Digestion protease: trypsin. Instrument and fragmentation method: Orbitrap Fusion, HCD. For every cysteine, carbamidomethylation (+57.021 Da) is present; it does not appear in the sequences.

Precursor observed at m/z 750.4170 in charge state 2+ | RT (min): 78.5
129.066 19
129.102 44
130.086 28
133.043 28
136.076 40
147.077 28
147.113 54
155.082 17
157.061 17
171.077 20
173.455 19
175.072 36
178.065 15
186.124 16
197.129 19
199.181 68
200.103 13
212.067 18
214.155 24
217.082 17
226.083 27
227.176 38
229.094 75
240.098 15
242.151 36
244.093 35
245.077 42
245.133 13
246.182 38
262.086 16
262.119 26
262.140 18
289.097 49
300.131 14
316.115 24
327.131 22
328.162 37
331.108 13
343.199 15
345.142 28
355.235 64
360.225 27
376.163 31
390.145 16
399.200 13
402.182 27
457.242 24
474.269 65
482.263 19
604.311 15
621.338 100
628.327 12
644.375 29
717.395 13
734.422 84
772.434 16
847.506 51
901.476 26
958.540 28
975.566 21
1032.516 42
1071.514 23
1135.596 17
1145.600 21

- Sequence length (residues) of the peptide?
  A total of 13 residues.

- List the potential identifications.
  LIQLMEQGNQVVK
Est. probability: 0.99

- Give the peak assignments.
    147.11 y1
  246.18 y2
  644.38 y6
  772.43 y7
  901.48 y8
  1032.52 y9
  1145.60 y10
  227.18 b2
  355.24 b3
  129.10 y1-H2O
  130.09 y1-NH3
  628.33 y11-H2O^2+
  199.18 a2
  300.13 QGN internal
  399.20 GNQV internal

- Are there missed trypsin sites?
  Zero.

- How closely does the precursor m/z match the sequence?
  The theoretical m/z is 750.4162, which gives an error of +1.1 ppm.

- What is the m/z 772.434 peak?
  That peak, m/z 772.434, is y7: the last 7 residues (QGNQVVK), charge 1+.